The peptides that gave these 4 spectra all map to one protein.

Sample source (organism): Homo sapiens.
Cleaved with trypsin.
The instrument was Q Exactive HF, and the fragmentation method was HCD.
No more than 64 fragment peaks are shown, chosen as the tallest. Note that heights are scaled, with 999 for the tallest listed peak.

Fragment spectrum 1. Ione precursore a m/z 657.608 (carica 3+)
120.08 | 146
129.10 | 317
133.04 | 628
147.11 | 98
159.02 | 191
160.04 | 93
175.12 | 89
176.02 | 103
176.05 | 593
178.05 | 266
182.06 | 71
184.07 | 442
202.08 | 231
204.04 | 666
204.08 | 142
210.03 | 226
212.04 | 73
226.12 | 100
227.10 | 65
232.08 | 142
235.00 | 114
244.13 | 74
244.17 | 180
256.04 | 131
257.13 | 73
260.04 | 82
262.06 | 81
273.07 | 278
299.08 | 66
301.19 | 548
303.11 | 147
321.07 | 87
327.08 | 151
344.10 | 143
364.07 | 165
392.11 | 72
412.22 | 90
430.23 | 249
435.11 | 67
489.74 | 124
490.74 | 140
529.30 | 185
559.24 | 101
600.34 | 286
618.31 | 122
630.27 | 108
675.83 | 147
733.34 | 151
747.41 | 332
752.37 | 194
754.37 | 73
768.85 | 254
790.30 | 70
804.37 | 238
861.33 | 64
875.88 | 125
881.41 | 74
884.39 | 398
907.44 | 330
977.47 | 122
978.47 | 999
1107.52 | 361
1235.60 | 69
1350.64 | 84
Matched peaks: 120.08 = Imm-F; 129.10 = y1-H2O; 133.04 = Imm-C(cam); 147.11 = y1; 176.05 = a1; 204.04 = b1; 232.08 = internal C(+57.02)A; 244.13 = internal DK; 244.17 = y2; 301.19 = y3; 303.11 = internal C(+57.02)AA; 364.07 = b2; 412.22 = y4-H2O; 430.23 = y4; 435.11 = b3; 489.74 = y9++; 529.30 = y5; 600.34 = y6; 618.31 = y11++; 675.83 = y12++; 733.34 = y13++; 747.41 = y7; 768.85 = y14++; 804.37 = y15++; 875.88 = y16-NH3++; 884.39 = y16++; 907.44 = y8; 978.47 = y9; 1107.52 = y10; 1235.60 = y11; 1350.64 = y12
Possible peptides:
  (+43.01)-C(+57.02)C(+57.02)AADDKEAC(+57.02)FAVEGPK: 90%

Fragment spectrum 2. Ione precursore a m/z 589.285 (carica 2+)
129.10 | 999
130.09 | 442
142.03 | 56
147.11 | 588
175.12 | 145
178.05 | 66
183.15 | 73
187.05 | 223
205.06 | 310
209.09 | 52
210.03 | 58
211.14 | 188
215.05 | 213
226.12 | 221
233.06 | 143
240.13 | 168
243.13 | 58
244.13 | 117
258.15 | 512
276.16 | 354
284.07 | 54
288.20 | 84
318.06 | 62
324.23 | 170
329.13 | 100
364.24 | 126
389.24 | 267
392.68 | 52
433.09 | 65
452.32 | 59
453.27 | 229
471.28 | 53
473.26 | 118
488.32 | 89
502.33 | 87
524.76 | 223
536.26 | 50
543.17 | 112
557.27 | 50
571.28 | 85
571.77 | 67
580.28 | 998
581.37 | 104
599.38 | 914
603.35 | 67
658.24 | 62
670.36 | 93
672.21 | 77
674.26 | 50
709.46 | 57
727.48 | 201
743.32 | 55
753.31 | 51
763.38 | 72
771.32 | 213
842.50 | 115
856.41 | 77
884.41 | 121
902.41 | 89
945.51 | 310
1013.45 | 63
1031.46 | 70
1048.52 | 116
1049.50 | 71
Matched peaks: 129.10 = y1-H2O; 130.09 = y1-NH3; 147.11 = y1; 183.15 = internal PL-CO; 205.06 = a2; 211.14 = internal PL; 215.05 = b2-H2O; 233.06 = b2; 243.13 = internal LE; 244.13 = internal DK; 258.15 = y2-H2O; 276.16 = y2; 318.06 = b3-H2O; 324.23 = internal PLL; 364.24 = y6++; 389.24 = y3; 433.09 = b4-H2O; 452.32 = internal KPLL; 453.27 = internal PLLE; 473.26 = y8++; 502.33 = y4; 524.76 = y9++; 580.28 = precursor-H2O++; 581.37 = y5-H2O; 599.38 = y5; 658.24 = b6-H2O; 709.46 = y6-H2O; 727.48 = y6; 771.32 = b7-H2O; 842.50 = y7; 884.41 = b8-H2O; 902.41 = b8; 945.51 = y8; 1013.45 = b9-H2O; 1031.46 = b9; 1048.52 = y9
Possible peptides:
  ECCDKPLLEK: 99%

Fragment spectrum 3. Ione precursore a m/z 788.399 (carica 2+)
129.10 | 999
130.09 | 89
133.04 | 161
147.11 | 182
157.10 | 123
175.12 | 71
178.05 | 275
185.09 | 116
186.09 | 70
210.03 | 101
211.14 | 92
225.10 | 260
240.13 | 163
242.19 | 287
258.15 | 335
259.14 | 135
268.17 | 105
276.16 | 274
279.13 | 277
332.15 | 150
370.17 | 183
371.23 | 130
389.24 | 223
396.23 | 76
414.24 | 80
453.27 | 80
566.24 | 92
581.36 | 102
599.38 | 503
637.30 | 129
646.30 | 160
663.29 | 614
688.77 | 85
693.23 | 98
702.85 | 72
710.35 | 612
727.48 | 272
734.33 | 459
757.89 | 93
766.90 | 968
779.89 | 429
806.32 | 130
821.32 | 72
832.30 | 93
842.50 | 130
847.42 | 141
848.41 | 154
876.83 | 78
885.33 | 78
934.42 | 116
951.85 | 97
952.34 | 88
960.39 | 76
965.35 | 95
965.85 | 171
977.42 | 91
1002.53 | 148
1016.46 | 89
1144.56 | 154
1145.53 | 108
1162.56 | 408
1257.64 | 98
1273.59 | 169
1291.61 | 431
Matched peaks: 129.10 = a1; 130.09 = y1-NH3; 133.04 = Imm-C(cam); 147.11 = y1; 157.10 = b1; 211.14 = internal PL; 258.15 = y2-H2O; 268.17 = b2-NH3; 276.16 = y2; 371.23 = y3-H2O; 389.24 = y3; 396.23 = b3-H2O; 414.24 = b3; 453.27 = internal PLLE; 581.36 = y5-H2O; 599.38 = y5; 637.30 = y10-H2O++; 646.30 = y10++; 710.35 = y11++; 727.48 = y6; 779.89 = precursor-NH3++; 832.30 = b6-NH3; 842.50 = y7; 960.39 = b7-NH3; 977.42 = b7; 1002.53 = y8; 1144.56 = y9-H2O; 1145.53 = y9-NH3; 1162.56 = y9; 1273.59 = y10-H2O; 1291.61 = y10
Possible peptides:
  (+43.01)-LKEC(+57.02)C(+57.02)DKPLLEK: 90%

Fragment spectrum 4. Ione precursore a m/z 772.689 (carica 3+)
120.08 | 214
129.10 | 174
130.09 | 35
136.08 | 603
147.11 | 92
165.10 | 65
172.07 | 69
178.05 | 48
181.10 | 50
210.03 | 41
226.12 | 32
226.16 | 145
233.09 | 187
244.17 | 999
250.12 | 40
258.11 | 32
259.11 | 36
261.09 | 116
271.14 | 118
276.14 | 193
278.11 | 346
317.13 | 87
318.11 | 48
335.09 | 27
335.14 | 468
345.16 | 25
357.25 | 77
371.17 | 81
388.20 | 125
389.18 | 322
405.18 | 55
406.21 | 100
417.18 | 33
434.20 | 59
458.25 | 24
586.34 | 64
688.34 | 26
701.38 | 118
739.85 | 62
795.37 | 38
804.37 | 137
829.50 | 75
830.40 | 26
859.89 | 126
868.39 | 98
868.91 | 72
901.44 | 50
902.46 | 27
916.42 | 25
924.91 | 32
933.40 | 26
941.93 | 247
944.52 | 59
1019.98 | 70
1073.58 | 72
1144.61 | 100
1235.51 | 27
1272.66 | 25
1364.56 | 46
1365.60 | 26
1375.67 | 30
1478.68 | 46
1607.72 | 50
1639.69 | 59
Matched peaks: 120.08 = Imm-F; 129.10 = y1-H2O; 130.09 = y1-NH3; 136.08 = Imm-Y; 147.11 = y1; 172.07 = internal NG; 226.16 = y2-H2O; 244.17 = y2; 250.12 = a2; 258.11 = internal QE; 261.09 = b2-NH3; 271.14 = internal NGV; 276.14 = internal FQ; 278.11 = b2; 317.13 = b3-H2O; 318.11 = b3-NH3; 335.14 = b3; 345.16 = internal GACL; 357.25 = y3; 405.18 = internal FQE; 406.21 = a4; 417.18 = b4-NH3; 434.20 = b4; 688.34 = y13++; 739.85 = y14++; 795.37 = y15-H2O++; 804.37 = y15++; 829.50 = y8; 859.89 = y16-NH3++; 868.39 = y16++; 933.40 = y17-NH3++; 941.93 = y17++; 944.52 = y9; 1019.98 = y19++; 1073.58 = y10; 1144.61 = y11; 1272.66 = y12; 1375.67 = y13; 1478.68 = y14; 1607.72 = y15
Possible peptides:
  YNGVFQECCQAEDKGACLLPK: 99%

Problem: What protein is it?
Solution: Albumin (ALB, P02769, Bos taurus).

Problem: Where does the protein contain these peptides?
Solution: YNGVFQECCQAEDKGACLLPK (184-204), LKECCDKPLLEK (298-309), ECCDKPLLEK (300-309), CCAADDKEACFAVEGPK (581-597).

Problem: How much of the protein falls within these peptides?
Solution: 50 out of 607 residues (8%).